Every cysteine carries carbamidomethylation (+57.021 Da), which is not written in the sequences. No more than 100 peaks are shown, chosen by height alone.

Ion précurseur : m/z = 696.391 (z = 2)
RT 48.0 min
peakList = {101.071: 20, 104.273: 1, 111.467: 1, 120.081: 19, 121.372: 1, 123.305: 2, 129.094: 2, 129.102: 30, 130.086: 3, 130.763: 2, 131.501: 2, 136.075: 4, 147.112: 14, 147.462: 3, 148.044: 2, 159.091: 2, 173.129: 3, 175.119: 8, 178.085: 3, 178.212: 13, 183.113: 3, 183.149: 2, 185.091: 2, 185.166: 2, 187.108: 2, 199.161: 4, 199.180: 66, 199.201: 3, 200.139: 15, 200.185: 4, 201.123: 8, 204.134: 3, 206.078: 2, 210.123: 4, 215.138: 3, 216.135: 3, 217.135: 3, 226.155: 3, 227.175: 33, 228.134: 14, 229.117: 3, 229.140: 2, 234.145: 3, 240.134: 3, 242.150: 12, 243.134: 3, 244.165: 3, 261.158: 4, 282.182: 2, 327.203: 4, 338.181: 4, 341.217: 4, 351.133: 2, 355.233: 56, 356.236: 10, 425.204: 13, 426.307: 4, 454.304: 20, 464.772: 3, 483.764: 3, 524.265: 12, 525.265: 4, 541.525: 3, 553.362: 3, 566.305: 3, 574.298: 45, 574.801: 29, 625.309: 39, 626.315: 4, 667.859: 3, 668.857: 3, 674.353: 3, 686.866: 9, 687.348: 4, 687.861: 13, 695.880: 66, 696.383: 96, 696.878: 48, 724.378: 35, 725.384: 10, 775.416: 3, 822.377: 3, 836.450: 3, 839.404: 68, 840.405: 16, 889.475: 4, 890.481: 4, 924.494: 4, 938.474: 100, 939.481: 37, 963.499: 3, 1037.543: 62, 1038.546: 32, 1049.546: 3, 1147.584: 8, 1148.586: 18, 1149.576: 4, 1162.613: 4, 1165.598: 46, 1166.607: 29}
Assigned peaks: 338.18 is y2 +RY | 524.27 is y3 +W | 625.31 is y4 +T | 724.38 is y5 +V | 839.40 is y6 +D | 938.47 is y7 +V | 1037.54 is y8 +V | 1165.60 is y9 +Q | 227.18 is b2 +LI | 355.23 is b3 +Q | 454.30 is b4 +V | 822.38 is y6-17 | 1147.58 is y9-18 | 1148.59 is y9-17 | 574.30 is y9-18(2+) | 199.18 is a2 | 426.31 is a4 | 696.38 is prec(2+) | 173.13 is int VT-28 | 183.11 is int VT-18 | 200.14 is int QV-28 | 201.12 is int VT | 228.13 is int QV | 242.15 is int IQ | 327.20 is int QVV | 341.22 is int IQV | 101.07 is Imm-Q | 136.08 is Imm-Y | 159.09 is Imm-W | 200.19 is a2 13C | 229.14 is int QV 13C | 356.24 is b3 13C | 525.27 is y3 13C | 574.80 is y9-18(2+) 13C | 626.32 is y4 13C | 696.88 is prec(2+) 13C | 725.38 is y5 13C | 840.41 is y6 13C | 939.48 is y7 13C | 1038.55 is y8 13C | 1149.58 is y9-17 13C | 1166.61 is y9 13C
ID: LIQVVDVTWRY
Confidence in the match: high, 99%
Intensity explained: 76% | Bonds covered: 8 of 10 | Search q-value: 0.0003 | Observed mass: 1390.767 Da | Cleavage: one end was not made by the enzyme | Order not shown by the fragments: R10-Y11

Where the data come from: The sample: run type: standard; material: synthetic tryptic peptide pool. Fragment spectra were generated by HCD and measured on Orbitrap Fusion ETD. The sample consists of synthetic peptides.